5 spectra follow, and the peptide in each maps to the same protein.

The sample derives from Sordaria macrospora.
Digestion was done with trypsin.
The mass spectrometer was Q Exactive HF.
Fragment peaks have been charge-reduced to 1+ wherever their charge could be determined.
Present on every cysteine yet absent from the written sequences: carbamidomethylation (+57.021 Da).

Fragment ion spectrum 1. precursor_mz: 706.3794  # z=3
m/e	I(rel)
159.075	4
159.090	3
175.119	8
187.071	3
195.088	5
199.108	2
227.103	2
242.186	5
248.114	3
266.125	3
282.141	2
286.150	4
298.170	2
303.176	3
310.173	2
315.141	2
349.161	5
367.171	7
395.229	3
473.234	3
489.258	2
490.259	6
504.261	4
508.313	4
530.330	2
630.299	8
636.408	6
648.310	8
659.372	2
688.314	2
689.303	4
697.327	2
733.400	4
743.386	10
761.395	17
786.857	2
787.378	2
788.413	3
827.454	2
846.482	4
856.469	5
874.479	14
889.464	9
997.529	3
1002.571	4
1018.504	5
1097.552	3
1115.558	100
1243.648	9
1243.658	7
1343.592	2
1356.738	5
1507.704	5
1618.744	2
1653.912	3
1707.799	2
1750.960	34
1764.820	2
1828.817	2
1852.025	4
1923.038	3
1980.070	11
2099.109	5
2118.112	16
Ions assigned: 175.119 (y1), 195.088 (b2), 199.108 (int TP), 227.103 (int PE), 242.186 (int LK), 248.114 (b3-18), 266.125 (b3), 286.150 (y2-18), 349.161 (b4-18), 367.171 (b4), 395.229 (int PPSI), 508.313 (int PPSIL), 530.330 (y4), 630.299 (b7-18), 636.408 (int PPSILK), 648.310 (b7), 659.372 (y5), 733.400 (a8), 743.386 (b8-18), 761.395 (b8), 788.413 (y6), 827.454 (y14^2), 846.482 (a9), 856.469 (b9-18), 874.479 (b9), 889.464 (y7), 1002.571 (b10), 1018.504 (y8), 1097.552 (y9-18), 1115.558 (y9), 1243.648 (y10), 1356.738 (y11), 1653.912 (y14), 1750.960 (y15), 1923.038 (y17), 1980.070 (y18)
Rank 1: HGATPPSILKPETEEIIER (prob. 0.99)

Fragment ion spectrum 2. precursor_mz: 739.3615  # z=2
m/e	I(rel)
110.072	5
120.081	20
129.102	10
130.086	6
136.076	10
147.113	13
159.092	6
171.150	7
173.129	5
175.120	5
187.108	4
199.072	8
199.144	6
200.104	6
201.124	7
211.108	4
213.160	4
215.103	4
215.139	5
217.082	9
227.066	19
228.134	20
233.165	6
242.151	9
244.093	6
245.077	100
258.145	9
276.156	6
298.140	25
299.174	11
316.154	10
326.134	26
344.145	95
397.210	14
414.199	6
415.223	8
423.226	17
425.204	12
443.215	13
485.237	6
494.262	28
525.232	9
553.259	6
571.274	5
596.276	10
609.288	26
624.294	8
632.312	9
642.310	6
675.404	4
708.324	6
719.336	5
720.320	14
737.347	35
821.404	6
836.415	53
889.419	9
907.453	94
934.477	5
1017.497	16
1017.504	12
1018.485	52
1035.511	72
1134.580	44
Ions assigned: 120.081 (F immonium), 129.102 (y1-18), 130.086 (y1-17), 147.113 (y1), 171.150 (int VV-28), 187.108 (int DV-28), 199.144 (int VV), 200.104 (int QA), 215.103 (int DV), 217.082 (a2), 227.066 (b2-18), 228.134 (int VQ), 244.093 (int QD), 245.077 (b2), 258.145 (y2-18), 276.156 (y2), 299.174 (int VQA), 316.154 (a3), 326.134 (b3-18), 344.145 (b3), 414.199 (int AVQD), 423.226 (y3), 425.204 (b4-18), 443.215 (b4), 494.262 (y4), 553.259 (b5-18), 571.274 (b5), 609.288 (y5), 624.294 (b6-18), 642.310 (b6), 719.336 (y6-18), 720.320 (y6-17), 737.347 (y6), 836.415 (y7), 907.453 (y8), 1017.497 (y9-18), 1018.485 (y9-17), 1035.511 (y9), 1134.580 (y10)
Rank 1: EDVVQAVQDAFEK (prob. 0.99)

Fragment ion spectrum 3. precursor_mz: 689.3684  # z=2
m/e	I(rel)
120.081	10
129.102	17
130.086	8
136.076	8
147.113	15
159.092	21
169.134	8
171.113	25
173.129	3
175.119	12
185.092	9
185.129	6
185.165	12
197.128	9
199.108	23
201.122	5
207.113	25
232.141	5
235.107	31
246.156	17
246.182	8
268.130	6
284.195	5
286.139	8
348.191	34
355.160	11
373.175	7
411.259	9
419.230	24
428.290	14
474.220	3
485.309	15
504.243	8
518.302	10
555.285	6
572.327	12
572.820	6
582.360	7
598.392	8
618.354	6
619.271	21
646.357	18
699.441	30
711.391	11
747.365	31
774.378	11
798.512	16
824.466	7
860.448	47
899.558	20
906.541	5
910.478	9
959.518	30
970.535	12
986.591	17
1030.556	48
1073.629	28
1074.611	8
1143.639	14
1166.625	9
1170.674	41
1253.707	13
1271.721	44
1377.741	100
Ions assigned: 120.081 (F immonium), 175.119 (y1), 207.113 (a2), 235.107 (b2), 246.156 (y2), 284.195 (int LAV), 348.191 (b3), 355.160 (int KDE-18), 373.175 (int KDE), 419.230 (b4), 504.243 (y4), 518.302 (b5), 572.327 (y10^2), 619.271 (y5), 747.365 (y6), 860.448 (y7), 959.518 (y8), 1030.556 (y9), 1143.639 (y10), 1377.741 (prec)
Rank 1: SFLAVLKDEEAR (prob. 0.90)

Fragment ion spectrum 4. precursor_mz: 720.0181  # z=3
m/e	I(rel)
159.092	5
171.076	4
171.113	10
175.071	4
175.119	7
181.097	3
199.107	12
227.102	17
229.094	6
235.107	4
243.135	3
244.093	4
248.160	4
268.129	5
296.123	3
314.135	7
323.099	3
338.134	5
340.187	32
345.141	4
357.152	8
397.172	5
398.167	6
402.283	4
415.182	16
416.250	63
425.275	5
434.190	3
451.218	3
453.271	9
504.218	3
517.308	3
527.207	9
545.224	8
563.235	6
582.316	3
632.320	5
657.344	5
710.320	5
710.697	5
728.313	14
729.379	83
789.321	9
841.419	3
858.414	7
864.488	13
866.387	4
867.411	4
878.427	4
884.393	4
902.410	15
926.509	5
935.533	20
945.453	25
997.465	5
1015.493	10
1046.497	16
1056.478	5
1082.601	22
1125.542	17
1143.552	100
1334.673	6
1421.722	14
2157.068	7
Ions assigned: 171.113 (int PT-28), 175.071 (b2), 181.097 (int PT-18), 199.107 (int PT), 227.102 (int EP), 243.135 (int EL), 244.093 (b3-18), 248.160 (y2), 296.123 (int SEP-18), 314.135 (int SEP), 340.187 (int PEL), 345.141 (b4-18), 415.182 (int PTSE), 416.250 (y4), 425.275 (int LLPT), 434.190 (b5), 453.271 (int PELL), 545.224 (b6-18), 563.235 (b6), 632.320 (y6), 729.379 (y7), 789.321 (b8), 858.414 (y8), 884.393 (b9-18), 902.410 (b9), 945.453 (y9), 1015.493 (b10), 1046.497 (y10), 1125.542 (y11-18), 1143.552 (y11)
Rank 1: SSSTAEPELLPTSEPTDPATK (prob. 0.99)

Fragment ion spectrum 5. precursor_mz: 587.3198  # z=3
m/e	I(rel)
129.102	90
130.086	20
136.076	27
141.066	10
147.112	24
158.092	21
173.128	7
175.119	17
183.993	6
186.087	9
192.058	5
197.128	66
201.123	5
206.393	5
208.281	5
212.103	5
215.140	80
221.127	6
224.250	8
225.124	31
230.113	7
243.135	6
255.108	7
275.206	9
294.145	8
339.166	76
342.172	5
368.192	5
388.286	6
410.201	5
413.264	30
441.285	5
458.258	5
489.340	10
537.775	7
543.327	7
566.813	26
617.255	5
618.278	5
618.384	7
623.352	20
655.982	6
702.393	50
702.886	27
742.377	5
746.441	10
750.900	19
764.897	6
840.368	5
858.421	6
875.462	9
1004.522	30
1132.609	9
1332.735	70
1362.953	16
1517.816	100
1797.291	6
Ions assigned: 129.102 (y1-18), 130.086 (y1-17), 147.112 (y1), 158.092 (int NA-28), 173.128 (int SL-28), 186.087 (int NA), 201.123 (int SL), 215.140 (a2), 225.124 (b2-18), 243.135 (b2), 275.206 (y2), 339.166 (b3-18), 388.286 (y3), 410.201 (b4-18), 458.258 (int SLKE), 489.340 (y4), 566.813 (y9^2), 618.384 (y5), 623.352 (y10^2), 702.393 (y12^2), 746.441 (y6), 750.900 (y13-17^2), 1004.522 (y8), 1132.609 (y9), 1332.735 (y11), 1517.816 (y13)
Rank 1: ELNASLKEEQETLKK (prob. 0.99)

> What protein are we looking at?
Transport protein USO1 (SMACR_09359, A0A8S8ZFR5).